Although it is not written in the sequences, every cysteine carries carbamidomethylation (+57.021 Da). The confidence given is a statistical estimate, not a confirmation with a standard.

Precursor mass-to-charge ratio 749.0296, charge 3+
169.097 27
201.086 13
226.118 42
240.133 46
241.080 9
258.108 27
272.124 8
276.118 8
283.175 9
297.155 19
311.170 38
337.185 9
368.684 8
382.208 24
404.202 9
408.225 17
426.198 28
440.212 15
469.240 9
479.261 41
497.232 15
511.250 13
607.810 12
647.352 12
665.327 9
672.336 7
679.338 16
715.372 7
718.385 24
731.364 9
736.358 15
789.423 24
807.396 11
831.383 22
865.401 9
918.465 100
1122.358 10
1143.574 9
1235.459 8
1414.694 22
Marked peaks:
276.118	y2 +EQ
831.383	y9
169.097	b2 +AP
240.133	b3 +A
337.185	b4 +P
408.225	b5 +A
479.261	b6 +A
647.352	b8 +PA
718.385	b9 +A
789.423	b10 +A
918.465	b11 +E
1143.574	b13 +PQ
1414.694	b16 +AEA
258.108	y2-18
201.086	internal AE
226.118	internal PQ
272.124	internal AAE
297.155	internal PQA
311.170	internal APAA
382.208	internal PAAAA
426.198	internal AEPQ
440.212	internal PAAAE
469.240	internal PAAAAS
497.232	internal PQAEA
Rank 1: APAPAAPAAAEPQAEAPAAAASSEQ (confidence 99%)
PTMs: none
Chemical formula: C95H149N27O36
Source protein: Brain acid soluble protein 1 (Basp1, Q91XV3)
Protein positions: 196-220
Protein's organism: Mus musculus
Neutral mass: 2244.067 Da
Residues whose order the peaks leave open: A1-P2, P7-A8, P12-Q13, A14-A16, P17-S23, E24-Q25

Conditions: Origin (species): Mus musculus. Recorded for this sample: genotype: wild type. The peptides come from proteins digested with trypsin. Recorded with HCD fragmentation (instrument: Q Exactive Plus).